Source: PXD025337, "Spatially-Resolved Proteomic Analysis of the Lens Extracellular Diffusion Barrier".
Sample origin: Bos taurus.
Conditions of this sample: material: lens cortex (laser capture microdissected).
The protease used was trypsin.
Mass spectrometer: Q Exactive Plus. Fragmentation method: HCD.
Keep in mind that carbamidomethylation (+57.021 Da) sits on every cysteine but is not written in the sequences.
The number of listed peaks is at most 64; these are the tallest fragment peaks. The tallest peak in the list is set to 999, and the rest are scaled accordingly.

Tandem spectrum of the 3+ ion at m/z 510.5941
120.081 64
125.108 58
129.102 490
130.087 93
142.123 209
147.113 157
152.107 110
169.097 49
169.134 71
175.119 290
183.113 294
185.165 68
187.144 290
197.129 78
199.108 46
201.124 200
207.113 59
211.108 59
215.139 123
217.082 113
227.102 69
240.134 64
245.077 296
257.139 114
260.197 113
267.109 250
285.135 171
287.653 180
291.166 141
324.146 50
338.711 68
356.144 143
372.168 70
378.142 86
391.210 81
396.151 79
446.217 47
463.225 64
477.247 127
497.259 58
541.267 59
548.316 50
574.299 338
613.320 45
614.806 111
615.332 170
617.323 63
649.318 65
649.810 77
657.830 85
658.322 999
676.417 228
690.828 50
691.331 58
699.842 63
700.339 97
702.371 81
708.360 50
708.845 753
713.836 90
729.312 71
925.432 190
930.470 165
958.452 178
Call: LTSFRPVACAN[+0.9840]HR (confidence 30%)
Assignments:
120.081,imm. F
175.119,y1
187.144,a2
197.129,b2-H2O
215.139,b2
391.210,int SFR
463.225,y8^2
541.267,y9^2
614.806,y10^2
649.318,y11-H2O^2
649.810,y11-NH3^2
658.322,y11^2
699.842,y12-H2O^2
700.339,y12-NH3^2
708.845,y12^2
729.312,y6
925.432,y8